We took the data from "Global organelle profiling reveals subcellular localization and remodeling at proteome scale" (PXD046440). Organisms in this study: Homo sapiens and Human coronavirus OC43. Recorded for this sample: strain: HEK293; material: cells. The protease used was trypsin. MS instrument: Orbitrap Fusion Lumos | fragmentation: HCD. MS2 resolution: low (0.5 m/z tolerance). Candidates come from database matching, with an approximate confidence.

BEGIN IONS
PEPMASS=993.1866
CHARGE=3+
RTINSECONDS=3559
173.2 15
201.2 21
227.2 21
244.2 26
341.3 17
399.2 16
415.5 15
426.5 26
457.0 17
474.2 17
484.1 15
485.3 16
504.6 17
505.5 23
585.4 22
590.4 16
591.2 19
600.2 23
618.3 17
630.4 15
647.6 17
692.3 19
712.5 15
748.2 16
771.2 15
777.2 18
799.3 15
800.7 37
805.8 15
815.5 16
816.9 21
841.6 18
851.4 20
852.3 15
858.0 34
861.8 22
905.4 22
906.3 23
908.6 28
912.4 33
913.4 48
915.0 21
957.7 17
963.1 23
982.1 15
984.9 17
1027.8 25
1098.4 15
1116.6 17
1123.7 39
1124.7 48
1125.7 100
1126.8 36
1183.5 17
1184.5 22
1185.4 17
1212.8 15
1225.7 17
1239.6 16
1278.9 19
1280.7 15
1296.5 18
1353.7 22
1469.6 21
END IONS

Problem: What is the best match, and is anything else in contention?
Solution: LLETKPEYHSLLQELGVDPDDLPVTR, very high

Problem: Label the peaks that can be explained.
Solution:
| m/z | ion |
|---|---|
| 227.2 | b2 |
| 457.0 | y8^2 |
| 585.4 | y5 or b5 |
| 618.3 | b16^3 |
| 777.2 | b13^2 |
| 815.5 | y7 |
| 841.6 | b14^2 |
| 912.4 | y8 |

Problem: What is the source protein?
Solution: KICSTOR complex protein ITFG2 (ITFG2, Q969R8, Homo sapiens), residues 397 to 422.

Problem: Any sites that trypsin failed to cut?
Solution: None.

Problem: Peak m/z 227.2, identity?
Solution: The ion at m/z 227.2 is b2, corresponding to the first 2 residues (LL), charge 1+.